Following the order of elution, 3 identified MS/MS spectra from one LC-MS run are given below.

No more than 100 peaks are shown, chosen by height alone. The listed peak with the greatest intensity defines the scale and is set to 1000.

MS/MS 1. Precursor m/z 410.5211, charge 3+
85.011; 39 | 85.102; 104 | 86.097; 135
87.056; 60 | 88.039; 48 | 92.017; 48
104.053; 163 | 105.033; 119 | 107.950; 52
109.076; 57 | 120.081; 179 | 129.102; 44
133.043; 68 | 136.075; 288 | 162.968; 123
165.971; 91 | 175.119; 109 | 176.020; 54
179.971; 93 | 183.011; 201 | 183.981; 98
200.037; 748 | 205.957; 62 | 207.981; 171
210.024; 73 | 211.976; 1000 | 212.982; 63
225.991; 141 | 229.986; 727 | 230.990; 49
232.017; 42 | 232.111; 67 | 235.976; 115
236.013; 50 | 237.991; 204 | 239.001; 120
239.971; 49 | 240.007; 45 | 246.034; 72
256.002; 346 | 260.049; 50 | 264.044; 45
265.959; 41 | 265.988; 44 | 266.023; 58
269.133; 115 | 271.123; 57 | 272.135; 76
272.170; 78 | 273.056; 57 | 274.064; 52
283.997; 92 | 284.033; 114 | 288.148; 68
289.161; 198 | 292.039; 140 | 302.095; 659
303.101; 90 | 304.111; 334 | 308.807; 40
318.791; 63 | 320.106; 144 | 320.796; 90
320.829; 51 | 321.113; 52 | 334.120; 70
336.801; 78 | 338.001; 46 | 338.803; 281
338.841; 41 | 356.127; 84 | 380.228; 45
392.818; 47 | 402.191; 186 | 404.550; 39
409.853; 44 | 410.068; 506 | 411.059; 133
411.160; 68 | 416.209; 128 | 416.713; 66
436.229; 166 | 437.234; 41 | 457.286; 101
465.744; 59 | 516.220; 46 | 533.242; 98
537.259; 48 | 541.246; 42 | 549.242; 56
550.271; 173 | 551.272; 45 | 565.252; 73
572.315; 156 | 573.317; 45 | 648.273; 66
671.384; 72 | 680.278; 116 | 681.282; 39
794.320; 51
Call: MRNYN(deam)NFNR (99%)
Monoisotopic mass: 1228.5407 Da
Explained intensity: 19%
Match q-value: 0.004
Neutral mass: 1228.541 Da
What each peak is:
175.119	y(1)
289.161	y(2)
436.229	y(3)
550.271	y(4)
288.148	b(2)
402.191	b(3)
565.252	b(4)
680.278	b(5)
794.320	b(6)
272.135	y(2)-NH3
533.242	y(4)-NH3
648.273	y(5)-NH3
541.246	y(8)-NH3++
271.123	b(2)-NH3
537.259	a(4)
87.056	N immonium
104.053	M immonium
120.081	F immonium
136.075	Y immonium
437.234	y(3) 13C
551.272	y(4) 13C
681.282	b(5) 13C

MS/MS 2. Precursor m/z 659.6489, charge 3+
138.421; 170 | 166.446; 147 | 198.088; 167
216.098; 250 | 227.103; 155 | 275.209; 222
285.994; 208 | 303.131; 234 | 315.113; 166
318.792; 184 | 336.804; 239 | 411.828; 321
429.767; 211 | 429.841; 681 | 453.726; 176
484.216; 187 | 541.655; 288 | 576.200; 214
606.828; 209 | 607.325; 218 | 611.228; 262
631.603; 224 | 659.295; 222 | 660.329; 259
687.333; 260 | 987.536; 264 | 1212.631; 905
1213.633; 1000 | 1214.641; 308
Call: QSSQATC(cam)PESGQLYYKK selected as M+2 (90%)
Monoisotopic mass: 1973.9153 Da
Explained intensity: 39%
Neutral mass: 1975.925 Da (M+2 peak)
What each peak is:
275.209	y(2)
1212.631	y(10)
216.098	b(2)
303.131	b(3)
198.088	b(2)-H2O
484.216	b(5)-H2O
1213.633	y(10) 13C
1214.641	y(10) 13C2

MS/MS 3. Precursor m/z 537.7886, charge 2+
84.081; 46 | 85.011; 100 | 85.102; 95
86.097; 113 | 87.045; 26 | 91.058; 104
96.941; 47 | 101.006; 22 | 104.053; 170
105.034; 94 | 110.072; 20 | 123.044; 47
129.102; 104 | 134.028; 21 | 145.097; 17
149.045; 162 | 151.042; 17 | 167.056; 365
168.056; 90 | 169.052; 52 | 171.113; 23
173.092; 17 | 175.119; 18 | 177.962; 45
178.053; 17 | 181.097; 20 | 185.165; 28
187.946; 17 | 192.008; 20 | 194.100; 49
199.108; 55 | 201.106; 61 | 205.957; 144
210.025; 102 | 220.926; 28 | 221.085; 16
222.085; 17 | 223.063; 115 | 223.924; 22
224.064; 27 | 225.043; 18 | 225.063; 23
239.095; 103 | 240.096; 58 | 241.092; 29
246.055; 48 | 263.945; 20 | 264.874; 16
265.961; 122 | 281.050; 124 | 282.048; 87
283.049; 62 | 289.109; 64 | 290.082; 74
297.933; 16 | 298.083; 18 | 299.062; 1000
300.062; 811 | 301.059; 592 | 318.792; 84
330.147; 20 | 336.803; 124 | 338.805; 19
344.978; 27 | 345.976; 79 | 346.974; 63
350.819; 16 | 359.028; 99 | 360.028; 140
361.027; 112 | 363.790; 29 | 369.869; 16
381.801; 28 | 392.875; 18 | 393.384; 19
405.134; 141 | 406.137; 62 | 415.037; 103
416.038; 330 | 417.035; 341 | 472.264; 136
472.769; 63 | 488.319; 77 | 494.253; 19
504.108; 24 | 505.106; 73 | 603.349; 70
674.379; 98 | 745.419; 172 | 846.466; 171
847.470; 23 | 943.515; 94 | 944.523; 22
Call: MPTAADLSIR (90%)
Monoisotopic mass: 1073.5539 Da
Explained intensity: 15%
Neutral mass: 1073.563 Da
What each peak is:
175.119	y(1)
488.319	y(4)
603.349	y(5)
674.379	y(6)
745.419	y(7)
846.466	y(8)
943.515	y(9)
472.264	y(9)++
330.147	b(3)
201.106	a(2)
86.097	L/I immonium
104.053	M immonium
472.769	y(9)++ 13C
847.470	y(8) 13C
944.523	y(9) 13C

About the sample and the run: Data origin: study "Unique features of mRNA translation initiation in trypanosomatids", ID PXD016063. The study covers Leishmania tarentolae and Trypanosoma cruzi strain CL Brener. Proteins precipitated with ammonium acetate in methanol, trypsin digested, analysed by nanoLC-MS/MS on a Q Exactive Plus with EASY-nLC 1000. The digesting enzyme was trypsin.